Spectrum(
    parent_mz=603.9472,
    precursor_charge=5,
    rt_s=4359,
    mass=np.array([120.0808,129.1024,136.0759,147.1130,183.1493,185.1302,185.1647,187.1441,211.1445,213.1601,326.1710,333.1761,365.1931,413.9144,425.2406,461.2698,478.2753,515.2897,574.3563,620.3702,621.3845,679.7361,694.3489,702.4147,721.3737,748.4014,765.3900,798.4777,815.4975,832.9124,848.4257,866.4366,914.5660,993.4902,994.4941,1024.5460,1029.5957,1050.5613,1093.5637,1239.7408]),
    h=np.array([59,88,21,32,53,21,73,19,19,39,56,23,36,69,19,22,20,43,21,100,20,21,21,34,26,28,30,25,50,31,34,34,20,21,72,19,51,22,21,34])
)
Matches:
- VQHITDATLAIVKGETVPLDVLQIKGEK (confidence 0.99)
Explained intensity: 74%
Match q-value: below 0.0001
Source protein: Acylglycerol kinase, mitochondrial (AGK, Q53H12)
Observed mass: 3014.700 Da
Order not shown by the fragments: V1-H3, T5-D6, I11-V17, P18-L19, G26-E27
Interpreted peaks:
* 129.1024 = y1-H2O
* 147.1130 = y1
* 183.1493 = int(PL-CO)
* 185.1302 = int(LA)
* 185.1647 = int(IV-CO)
* 211.1445 = int(PL)
* 213.1601 = int(IV)
* 326.1710 = int(PLD)
* 333.1761 = y3
* 365.1931 = b3
* 413.9144 = y11 3+
* 425.2406 = int(VPLD)
* 461.2698 = y4
* 478.2753 = b4
* 574.3563 = y5
* 620.3702 = y11 2+
* 679.7361 = y19 3+
* 694.3489 = b6
* 702.4147 = y6
* 765.3900 = b7
* 798.4777 = y7-NH3
* 815.4975 = y7
* 848.4257 = b8-H2O
* 866.4366 = b8
* 914.5660 = y8
* 1029.5957 = y9
* 1050.5613 = b10
* 1239.7408 = y11

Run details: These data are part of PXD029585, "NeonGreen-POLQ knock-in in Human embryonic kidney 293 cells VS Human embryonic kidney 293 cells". Derived from Homo sapiens. Sample details: strain: HEK-293T; material: nuclear extract; extract: mNeonGreen-Trap immunoprecipitation. Digestion: trypsin. Setup: Orbitrap Exploris 480, HCD.